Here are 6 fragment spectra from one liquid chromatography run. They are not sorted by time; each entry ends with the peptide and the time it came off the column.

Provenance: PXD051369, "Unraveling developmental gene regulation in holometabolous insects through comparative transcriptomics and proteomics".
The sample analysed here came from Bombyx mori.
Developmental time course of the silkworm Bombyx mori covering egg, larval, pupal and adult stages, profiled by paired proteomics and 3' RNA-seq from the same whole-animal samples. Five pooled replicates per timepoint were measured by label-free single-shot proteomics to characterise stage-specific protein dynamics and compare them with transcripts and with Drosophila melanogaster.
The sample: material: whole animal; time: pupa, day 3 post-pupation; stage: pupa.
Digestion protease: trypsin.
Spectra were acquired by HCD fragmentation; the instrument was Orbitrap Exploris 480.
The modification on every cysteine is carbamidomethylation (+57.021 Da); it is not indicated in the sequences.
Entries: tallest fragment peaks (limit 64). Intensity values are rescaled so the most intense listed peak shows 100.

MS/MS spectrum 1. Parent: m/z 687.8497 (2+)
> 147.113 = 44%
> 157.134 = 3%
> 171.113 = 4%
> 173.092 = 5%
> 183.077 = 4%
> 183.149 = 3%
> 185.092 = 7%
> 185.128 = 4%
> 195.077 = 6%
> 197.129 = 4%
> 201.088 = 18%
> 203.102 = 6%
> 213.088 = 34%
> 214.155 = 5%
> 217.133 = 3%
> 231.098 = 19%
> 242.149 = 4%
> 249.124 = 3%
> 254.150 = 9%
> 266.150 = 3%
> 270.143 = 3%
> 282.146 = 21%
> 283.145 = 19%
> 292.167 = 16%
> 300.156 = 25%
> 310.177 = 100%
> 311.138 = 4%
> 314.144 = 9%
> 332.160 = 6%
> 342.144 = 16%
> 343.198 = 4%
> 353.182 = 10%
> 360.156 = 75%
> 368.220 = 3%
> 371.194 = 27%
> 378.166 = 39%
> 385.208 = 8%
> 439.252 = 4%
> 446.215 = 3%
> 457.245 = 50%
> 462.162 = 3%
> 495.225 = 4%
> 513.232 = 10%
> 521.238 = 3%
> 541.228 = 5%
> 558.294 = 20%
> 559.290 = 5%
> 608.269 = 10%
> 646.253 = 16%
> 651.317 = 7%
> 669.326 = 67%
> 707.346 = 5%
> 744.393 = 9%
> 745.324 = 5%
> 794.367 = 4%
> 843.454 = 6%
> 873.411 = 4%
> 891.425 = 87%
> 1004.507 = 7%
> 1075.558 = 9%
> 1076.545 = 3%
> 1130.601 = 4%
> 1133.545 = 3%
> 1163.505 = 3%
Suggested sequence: EAVAIPSVSCDVK, probability 0.99
Labelled peaks: 147.113: y1 | 173.092: a2 | 183.077: b2-H2O | 201.088: b2 | 242.149: int(AVA) | 282.146: b3-H2O | 300.156: b3 | 343.198: y3-H2O | 353.182: b4-H2O | 371.194: b4 | 446.215: y8^2 | 462.162: int(VSCD) | 521.238: y4 | 608.269: y5 | 646.253: int(PSVSCD) | 707.346: y6 | 794.367: y7 | 873.411: y8-H2O | 891.425: y8 | 1004.507: y9 | 1075.558: y10
Another precursor seems to contribute: FPSTVVGPNDTIK (2+, m/z 687.87): 332.160: b3 | 744.393: y7 | 843.454: y8 | 1130.601: y11
RT: 71.1 min

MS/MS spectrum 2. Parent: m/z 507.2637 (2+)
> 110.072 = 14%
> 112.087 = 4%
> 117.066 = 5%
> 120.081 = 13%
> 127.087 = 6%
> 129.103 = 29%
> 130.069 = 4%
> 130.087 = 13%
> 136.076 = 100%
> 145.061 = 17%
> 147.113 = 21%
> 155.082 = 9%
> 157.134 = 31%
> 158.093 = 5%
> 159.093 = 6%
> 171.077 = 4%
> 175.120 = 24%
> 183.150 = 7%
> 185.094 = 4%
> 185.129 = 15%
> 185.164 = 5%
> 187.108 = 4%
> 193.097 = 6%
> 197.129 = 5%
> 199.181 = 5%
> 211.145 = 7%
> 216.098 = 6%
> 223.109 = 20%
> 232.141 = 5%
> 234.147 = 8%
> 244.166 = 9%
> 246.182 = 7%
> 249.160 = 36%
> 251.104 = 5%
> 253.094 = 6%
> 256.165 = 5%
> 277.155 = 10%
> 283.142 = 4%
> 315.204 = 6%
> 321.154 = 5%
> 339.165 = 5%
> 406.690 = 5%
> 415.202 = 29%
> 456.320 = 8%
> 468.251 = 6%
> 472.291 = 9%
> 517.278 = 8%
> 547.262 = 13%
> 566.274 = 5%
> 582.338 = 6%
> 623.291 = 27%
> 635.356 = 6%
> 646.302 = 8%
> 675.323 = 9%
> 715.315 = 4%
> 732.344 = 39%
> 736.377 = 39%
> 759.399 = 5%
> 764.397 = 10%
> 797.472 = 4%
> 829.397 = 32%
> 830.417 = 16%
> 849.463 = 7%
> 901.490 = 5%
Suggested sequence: ALPGQGWER, probability 0.99
Labelled peaks: 112.087: immonium R-NH3 | 157.134: a2 | 158.093: y1-NH3 | 159.093: immonium W | 175.120: y1 | 185.129: b2 | 283.142: int(PGQ) | 406.690: y7-NH3^2 | 415.202: y7^2 | 547.262: y4 | 675.323: y5 | 715.315: y6-NH3 | 732.344: y6 | 829.397: y7
RT: 52.4 min

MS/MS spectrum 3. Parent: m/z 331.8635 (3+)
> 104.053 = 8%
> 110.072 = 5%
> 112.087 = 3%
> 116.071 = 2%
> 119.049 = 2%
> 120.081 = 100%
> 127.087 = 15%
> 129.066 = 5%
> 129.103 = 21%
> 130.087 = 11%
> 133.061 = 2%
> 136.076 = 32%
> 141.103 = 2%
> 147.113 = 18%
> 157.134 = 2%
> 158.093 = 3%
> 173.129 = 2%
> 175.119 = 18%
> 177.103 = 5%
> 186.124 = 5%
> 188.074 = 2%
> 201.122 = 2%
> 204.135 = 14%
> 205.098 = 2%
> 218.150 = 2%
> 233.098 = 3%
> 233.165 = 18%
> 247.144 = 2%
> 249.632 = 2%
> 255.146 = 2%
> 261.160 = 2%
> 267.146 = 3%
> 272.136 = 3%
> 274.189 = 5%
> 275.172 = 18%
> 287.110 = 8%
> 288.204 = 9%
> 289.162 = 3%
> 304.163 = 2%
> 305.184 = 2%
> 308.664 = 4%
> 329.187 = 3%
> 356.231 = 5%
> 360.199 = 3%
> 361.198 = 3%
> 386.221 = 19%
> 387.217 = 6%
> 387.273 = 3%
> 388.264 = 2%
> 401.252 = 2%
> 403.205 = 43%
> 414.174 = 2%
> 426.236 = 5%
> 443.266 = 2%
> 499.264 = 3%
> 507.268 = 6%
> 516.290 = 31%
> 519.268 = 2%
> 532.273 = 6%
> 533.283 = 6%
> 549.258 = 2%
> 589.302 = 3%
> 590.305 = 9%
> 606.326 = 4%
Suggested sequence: KTVNYIAGK, probability 0.99
Labelled peaks: 129.103: y1-H2O | 130.087: y1-NH3 | 136.076: immonium Y | 147.113: y1 | 186.124: y2-H2O | 204.135: y2 | 275.172: y3 | 387.217: b7-NH3^2 | 426.236: b4-NH3 | 443.266: b4 | 589.302: b5-NH3 | 606.326: b5
RT: 30.0 min

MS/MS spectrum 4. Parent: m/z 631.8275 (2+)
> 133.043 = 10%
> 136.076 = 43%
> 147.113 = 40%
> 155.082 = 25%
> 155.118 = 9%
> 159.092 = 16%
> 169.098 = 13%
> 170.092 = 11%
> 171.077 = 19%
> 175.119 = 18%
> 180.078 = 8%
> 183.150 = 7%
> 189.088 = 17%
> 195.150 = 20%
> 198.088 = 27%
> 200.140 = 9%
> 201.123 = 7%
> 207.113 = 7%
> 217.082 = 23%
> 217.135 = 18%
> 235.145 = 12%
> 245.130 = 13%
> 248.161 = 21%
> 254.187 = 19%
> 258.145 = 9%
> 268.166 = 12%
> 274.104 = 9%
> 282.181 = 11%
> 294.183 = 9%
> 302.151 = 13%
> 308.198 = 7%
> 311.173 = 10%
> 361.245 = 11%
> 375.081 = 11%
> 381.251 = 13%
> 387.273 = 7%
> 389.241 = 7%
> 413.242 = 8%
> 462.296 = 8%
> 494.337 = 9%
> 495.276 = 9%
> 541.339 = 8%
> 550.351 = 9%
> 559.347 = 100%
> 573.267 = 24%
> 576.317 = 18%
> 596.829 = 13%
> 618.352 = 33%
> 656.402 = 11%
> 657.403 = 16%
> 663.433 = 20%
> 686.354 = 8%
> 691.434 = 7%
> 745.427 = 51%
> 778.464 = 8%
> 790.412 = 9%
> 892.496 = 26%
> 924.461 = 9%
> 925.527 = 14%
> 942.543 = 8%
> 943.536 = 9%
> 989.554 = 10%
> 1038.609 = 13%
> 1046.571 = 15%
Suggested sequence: TDGPFWPTLTK, probability 0.99
Labelled peaks: 147.113: y1 | 159.092: immonium W | 189.088: a2 | 217.082: b2 | 248.161: y2 | 274.104: b3 | 302.151: int(GPF) | 361.245: y3 | 413.242: int(PTLT) | 462.296: y4 | 495.276: y8^2 | 541.339: y5-H2O | 559.347: y5 | 745.427: y6 | 892.496: y7 | 989.554: y8 | 1046.571: y9
RT: 93.2 min

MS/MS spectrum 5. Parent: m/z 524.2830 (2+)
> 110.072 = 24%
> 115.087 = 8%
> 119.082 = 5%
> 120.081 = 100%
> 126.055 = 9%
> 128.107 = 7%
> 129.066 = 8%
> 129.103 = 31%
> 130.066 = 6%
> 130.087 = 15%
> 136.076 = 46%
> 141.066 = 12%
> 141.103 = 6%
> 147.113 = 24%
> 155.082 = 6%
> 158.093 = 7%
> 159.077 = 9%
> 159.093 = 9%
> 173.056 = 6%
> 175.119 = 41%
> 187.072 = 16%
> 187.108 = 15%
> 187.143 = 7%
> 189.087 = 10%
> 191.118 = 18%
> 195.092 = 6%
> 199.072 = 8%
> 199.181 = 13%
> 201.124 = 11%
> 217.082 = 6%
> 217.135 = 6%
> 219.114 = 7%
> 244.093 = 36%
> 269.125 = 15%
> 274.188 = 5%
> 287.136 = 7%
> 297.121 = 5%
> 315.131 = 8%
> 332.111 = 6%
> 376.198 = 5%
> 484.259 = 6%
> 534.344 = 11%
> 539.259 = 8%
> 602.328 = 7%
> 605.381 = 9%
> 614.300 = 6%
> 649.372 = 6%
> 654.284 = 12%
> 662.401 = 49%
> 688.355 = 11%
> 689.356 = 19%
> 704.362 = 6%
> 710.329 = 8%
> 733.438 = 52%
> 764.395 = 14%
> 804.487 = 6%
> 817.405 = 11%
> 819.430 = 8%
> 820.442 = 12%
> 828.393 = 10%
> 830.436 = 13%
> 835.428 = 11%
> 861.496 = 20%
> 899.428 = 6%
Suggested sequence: ADGAAGAFIVR, probability 0.99
Labelled peaks: 120.081: immonium F | 129.066: int(GA) | 158.093: y1-NH3 | 159.077: a2 | 173.056: int(DG) | 175.119: y1 | 187.072: b2 | 191.118: int(AF-CO) | 219.114: int(AF) | 244.093: b3 | 274.188: y2 | 287.136: a4 | 297.121: b4-H2O | 315.131: b4 | 534.344: y4 | 605.381: y5 | 662.401: y6 | 733.438: y7 | 861.496: y9
RT: 63.1 min

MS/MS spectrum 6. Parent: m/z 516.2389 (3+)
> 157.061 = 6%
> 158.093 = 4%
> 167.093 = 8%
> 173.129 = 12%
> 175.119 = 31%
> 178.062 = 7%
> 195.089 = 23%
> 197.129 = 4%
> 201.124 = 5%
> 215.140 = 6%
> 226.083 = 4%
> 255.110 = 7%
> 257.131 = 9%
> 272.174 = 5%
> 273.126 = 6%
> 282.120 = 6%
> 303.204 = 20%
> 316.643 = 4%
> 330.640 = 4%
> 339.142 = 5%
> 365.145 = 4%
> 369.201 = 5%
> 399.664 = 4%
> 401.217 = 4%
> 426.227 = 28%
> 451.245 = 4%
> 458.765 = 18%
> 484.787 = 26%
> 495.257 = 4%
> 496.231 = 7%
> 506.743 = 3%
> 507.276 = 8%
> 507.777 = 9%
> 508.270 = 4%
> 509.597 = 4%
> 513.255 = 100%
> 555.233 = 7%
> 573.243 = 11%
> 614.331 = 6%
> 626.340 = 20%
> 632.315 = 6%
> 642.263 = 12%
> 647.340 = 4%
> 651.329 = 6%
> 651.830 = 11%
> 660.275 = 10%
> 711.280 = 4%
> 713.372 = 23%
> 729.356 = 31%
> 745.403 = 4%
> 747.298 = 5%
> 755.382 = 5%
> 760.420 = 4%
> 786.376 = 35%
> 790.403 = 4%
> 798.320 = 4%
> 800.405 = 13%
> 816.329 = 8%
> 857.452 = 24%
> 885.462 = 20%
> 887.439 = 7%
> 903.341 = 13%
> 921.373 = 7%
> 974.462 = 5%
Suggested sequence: GHSGSFSSSSISGGHR, probability 0.99
Labelled peaks: 158.093: y1-NH3 | 167.093: a2 | 173.129: int(SI-CO) | 175.119: y1 | 195.089: b2 | 201.124: int(SI) | 257.131: y5^2 | 282.120: b3 | 330.640: b7^2 | 339.142: b4 | 369.201: y3 | 426.227: y4 | 496.231: y5-NH3 | 513.255: y5 | 555.233: b6-H2O | 573.243: b6 | 626.340: y6 | 642.263: b7-H2O | 660.275: b7 | 713.372: y7 | 800.405: y8 | 816.329: b9-H2O | 887.439: y9 | 921.373: b10 | 974.462: y10
Another precursor seems to contribute: DRITAGDGVK (2+, m/z 516.28): 303.204: y3 | 614.331: b6 | 647.340: y7 | 729.356: b7 | 760.420: y8 | 786.376: b8
RT: 27.5 min